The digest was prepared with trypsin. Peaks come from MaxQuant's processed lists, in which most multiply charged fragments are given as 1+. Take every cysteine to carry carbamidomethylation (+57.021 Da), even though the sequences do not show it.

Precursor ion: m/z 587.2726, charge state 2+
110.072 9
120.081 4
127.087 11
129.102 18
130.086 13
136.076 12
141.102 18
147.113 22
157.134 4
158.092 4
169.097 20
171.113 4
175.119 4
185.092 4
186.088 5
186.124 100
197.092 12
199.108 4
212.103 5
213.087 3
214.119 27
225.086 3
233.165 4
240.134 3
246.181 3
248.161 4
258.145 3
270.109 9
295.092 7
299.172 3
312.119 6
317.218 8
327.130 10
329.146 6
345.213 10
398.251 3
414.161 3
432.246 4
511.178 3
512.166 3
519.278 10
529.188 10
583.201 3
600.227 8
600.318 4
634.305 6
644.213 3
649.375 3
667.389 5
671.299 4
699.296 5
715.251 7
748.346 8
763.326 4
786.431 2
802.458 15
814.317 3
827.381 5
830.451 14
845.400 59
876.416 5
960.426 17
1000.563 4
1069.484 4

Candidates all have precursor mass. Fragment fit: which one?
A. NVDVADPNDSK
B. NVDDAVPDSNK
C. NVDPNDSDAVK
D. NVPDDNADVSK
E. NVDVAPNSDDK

NVDPNDSDAVK, listed as C.

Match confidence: high, 99%
Fragment ions: 129.102 is y(1)-18; 130.086 is y(1)-17; 147.113 is y(1); 171.113 is internal AV; 185.092 is internal DP-28; 186.124 is a(2); 197.092 is b(2)-17; 212.103 is internal PN; 213.087 is internal DP; 214.119 is b(2); 246.181 is y(2); 312.119 is b(3)-17; 317.218 is y(3); 327.130 is internal DPN; 329.146 is b(3); 414.161 is internal PNDS; 432.246 is y(4); 519.278 is y(5); 529.188 is internal PNDSD; 600.227 is internal PNDSDA; 634.305 is y(6); 748.346 is y(7); 827.381 is y(8)-18; 845.400 is y(8); 960.426 is y(9)